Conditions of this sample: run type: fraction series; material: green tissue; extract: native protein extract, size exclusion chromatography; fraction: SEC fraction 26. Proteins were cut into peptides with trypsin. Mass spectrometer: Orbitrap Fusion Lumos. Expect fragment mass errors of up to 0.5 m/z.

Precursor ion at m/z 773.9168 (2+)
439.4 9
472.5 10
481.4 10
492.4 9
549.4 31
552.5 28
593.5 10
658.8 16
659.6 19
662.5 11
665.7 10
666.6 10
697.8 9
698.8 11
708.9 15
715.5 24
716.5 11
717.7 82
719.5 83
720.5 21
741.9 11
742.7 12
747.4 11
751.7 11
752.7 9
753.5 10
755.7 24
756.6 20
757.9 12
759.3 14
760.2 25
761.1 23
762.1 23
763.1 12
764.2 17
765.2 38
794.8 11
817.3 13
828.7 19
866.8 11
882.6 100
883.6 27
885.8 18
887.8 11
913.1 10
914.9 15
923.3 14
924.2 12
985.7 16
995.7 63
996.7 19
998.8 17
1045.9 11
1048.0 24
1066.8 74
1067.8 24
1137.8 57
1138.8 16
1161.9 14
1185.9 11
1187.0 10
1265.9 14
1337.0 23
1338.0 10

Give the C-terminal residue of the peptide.
Arginine, i.e. R.

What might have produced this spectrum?
IPAQAALYGLGESTR
Match confidence: 0.99

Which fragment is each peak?
ion	m/z
y8	882.6
y7	719.5
y14++	717.7
y10	1066.8
y9	995.7
y11	1137.8
precursor-H2O++	765.2
y5	549.4
b6	552.5
y8 isotope	883.6
y10 isotope	1067.8
y13	1337.0
y7 isotope	720.5
b8	828.7
y9 isotope	996.7
b9	885.8
b10	998.8
y11 isotope	1138.8
y12	1265.9
y6	662.5
b5	481.4
b7	665.7
y13 isotope	1338.0
y4	492.4

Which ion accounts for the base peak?
m/z 882.6 is identified as y8, representing the last 8 residues (YGLGESTR), charge 1+.